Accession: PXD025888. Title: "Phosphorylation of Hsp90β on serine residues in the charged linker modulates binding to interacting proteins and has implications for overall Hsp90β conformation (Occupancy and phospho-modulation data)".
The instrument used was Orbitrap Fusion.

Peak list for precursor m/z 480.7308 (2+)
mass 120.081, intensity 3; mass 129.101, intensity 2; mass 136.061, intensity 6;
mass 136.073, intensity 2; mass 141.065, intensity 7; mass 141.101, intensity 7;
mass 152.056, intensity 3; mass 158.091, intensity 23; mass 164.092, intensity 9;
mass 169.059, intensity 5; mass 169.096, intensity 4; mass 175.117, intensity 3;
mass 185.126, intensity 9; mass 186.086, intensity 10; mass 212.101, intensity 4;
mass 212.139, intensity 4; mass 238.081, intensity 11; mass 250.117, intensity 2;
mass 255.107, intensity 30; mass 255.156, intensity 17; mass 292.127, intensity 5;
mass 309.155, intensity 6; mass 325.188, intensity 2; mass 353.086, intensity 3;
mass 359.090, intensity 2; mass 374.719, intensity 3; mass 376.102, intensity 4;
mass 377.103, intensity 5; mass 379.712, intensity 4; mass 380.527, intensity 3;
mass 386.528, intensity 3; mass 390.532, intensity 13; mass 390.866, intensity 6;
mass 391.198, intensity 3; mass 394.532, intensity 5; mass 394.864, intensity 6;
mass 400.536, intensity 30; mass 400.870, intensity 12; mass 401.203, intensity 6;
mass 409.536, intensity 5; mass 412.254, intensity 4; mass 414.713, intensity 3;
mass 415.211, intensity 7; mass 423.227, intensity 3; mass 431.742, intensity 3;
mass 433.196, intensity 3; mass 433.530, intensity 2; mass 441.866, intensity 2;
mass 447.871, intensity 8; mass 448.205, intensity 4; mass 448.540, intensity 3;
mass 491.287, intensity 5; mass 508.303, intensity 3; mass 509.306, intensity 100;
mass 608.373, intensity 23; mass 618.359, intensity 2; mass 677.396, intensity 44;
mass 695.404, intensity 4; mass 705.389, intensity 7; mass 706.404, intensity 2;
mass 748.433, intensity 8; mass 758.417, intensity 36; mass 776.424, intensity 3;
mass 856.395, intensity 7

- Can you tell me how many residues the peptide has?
  Residue count: 8.

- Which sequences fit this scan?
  {"NAS[+79.9663]VPNLR[+10.0083]": "99%"}

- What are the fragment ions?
  185.126 y1, 412.254 y3, 509.306 y4, 255.156 y4 2+, 608.373 y5, 186.086 b2, 353.086 b3, 677.396 y6-H3PO4, 748.433 y7-H3PO4, 374.719 y7-H3PO4 2+, 169.059 b2-NH3, 255.107 b3-H3PO4, 158.091 a2, 431.742 precursor-H3PO4 2+, 212.101 int PN, 325.188 int PNL

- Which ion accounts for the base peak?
  Peak at m/z 509.306, assigned y4: the last 4 residues (PNLR), charge 1+.

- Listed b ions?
  b2 and b3.

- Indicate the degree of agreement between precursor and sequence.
  Using the theoretical m/z of 480.7305, one obtains an error of +0.6 ppm.